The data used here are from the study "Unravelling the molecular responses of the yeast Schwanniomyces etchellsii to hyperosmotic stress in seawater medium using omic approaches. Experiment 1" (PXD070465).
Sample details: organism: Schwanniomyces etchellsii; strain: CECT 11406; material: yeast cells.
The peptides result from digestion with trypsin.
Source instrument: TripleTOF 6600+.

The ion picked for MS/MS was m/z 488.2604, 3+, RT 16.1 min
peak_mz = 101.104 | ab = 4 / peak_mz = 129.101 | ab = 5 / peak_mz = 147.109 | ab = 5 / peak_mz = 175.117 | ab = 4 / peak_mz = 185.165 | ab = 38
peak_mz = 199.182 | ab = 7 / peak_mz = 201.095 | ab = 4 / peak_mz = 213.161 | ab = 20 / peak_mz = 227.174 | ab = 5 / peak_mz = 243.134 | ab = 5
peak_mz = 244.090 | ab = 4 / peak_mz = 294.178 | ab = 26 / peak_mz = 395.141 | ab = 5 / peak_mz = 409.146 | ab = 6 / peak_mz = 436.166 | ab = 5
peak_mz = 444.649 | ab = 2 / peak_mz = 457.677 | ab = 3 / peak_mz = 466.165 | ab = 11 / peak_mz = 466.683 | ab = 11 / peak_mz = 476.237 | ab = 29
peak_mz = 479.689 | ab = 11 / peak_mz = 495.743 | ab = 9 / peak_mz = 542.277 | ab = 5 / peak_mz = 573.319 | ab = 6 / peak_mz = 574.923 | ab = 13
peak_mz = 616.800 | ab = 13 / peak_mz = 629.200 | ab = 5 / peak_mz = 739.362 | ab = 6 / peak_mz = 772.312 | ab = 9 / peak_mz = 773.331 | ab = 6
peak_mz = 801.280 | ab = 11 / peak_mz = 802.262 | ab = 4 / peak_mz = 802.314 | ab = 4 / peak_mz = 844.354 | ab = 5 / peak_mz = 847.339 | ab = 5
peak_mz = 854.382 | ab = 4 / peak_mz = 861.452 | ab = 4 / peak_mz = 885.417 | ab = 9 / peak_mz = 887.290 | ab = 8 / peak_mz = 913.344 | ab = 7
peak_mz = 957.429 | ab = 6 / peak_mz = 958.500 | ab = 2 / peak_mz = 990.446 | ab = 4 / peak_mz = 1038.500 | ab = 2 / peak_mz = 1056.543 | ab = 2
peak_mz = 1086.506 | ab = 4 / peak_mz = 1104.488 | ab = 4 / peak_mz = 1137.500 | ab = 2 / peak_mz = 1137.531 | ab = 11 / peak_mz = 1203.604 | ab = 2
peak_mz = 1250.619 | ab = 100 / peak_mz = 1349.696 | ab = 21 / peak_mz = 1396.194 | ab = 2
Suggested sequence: IVLFNHSDKDFK
Conf.: firm
Alternative assignments: -
Mods: none
Intensity explained: 50%
Neutral mass: 1461.759 Da
Fragment ions: 129.101 -> y1-H2O, 185.165 -> a2, 213.161 -> b2, 294.178 -> y2, 495.743 -> y8 2+, 616.800 -> y10-H2O 2+, 739.362 -> y6, 990.446 -> y8, 1137.531 -> y9, 1250.619 -> y10, 1349.696 -> y11